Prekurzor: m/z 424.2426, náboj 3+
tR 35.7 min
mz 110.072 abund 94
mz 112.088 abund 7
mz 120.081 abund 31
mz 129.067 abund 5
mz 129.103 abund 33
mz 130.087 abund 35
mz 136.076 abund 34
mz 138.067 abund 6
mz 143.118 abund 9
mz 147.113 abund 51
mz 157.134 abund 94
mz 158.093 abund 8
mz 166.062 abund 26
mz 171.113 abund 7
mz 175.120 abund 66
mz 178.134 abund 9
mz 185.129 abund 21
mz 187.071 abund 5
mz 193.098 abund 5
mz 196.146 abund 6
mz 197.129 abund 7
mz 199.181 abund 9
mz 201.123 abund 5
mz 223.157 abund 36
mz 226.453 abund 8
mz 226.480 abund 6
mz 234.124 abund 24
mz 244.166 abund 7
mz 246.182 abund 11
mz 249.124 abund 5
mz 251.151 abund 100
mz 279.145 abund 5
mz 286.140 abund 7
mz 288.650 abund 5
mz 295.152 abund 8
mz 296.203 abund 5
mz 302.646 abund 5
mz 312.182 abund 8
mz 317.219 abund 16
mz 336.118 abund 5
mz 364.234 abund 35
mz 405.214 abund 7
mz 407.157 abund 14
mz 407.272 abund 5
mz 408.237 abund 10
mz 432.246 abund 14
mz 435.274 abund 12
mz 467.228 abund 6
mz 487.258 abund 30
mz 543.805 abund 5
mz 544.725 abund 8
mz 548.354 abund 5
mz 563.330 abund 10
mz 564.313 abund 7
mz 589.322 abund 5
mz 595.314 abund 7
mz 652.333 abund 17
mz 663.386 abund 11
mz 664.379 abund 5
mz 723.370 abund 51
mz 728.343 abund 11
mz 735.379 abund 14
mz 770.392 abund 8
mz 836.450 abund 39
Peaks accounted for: y1 147.113, y2 246.182, y3 317.219, y4 432.246, y5 595.314, y6 652.333, y7 723.370, y8 836.450, y9 2+ 487.258, y10 2+ 543.805, b2 185.129, b4 435.274, b5 548.354, y1-H2O 129.103, y1-NH3 130.087, a2 157.134, int(AG) 129.067, int(AV-CO) 143.118, int(AV) 171.113, int(DA) 187.071, int(LH-CO) 223.157, int(LH) 251.151, int(DAV) 286.140, int(GYD) 336.118, int(LLH) 364.234, int(LAGY) 405.214, int(AGYD) 407.157, immonium H 110.072, immonium Y 136.076
Peptide call: ALLHLAGYDAVK [confident, 99%]
Mods: none
Calculated monoisotopic mass: 1269.7081 Da
Error: -1.7 ppm
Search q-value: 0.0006
Measured neutral mass: 1269.706 Da
Specificity: one end was not made by the enzyme

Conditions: The digesting enzyme was trypsin. How were the ions fragmented? By HCD.